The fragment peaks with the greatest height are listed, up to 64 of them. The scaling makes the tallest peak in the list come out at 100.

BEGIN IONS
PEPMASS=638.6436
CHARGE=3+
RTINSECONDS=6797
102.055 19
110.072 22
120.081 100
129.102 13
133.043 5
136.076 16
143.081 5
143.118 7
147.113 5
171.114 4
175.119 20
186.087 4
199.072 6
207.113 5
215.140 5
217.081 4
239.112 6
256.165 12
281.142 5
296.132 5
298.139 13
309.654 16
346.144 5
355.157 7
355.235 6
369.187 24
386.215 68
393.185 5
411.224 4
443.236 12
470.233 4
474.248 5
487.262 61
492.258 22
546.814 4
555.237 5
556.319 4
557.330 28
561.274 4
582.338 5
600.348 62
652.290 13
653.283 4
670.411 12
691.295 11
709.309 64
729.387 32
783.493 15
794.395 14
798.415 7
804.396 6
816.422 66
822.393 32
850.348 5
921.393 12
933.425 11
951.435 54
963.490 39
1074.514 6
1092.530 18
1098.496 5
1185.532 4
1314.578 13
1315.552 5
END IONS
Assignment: HTGPVC[+57.0215]GLEFSELTPNR - very strong, 99%
Modified residues: carbamidomethylation on C6
Mass error: -0.6 ppm
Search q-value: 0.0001
Precursor neutral mass: 1912.909 Da
Residues whose order the peaks leave open: H1-T2, P15-N16
Fragment ions: 175.12 y1, 386.22 y3, 487.26 y4, 600.35 y5, 729.39 y6, 816.42 y7, 963.49 y8, 1092.53 y9, 239.11 b2, 296.13 b3, 393.19 b4, 492.26 b5, 652.29 b6, 709.31 b7, 355.16 b7++, 822.39 b8, 951.44 b9, 1098.50 b10, 1185.53 b11, 1314.58 b12, 369.19 y3-NH3, 470.23 y4-NH3, 582.34 y5-H2O, 798.42 y7-H2O, 1074.51 y9-H2O, 474.25 b5-H2O, 691.30 b7-H2O, 933.43 b9-H2O, 794.40 a8, 143.12 internal-GL-CO, 171.11 internal-GL, 199.07 internal-SE-H2O, 215.14 internal-LT, 217.08 internal-SE, 102.06 Imm-E, 110.07 Imm-H, 120.08 Imm-F, 133.04 Imm-C(cam)

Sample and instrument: The proteins were cleaved with trypsin. Spectra were acquired on Q Exactive.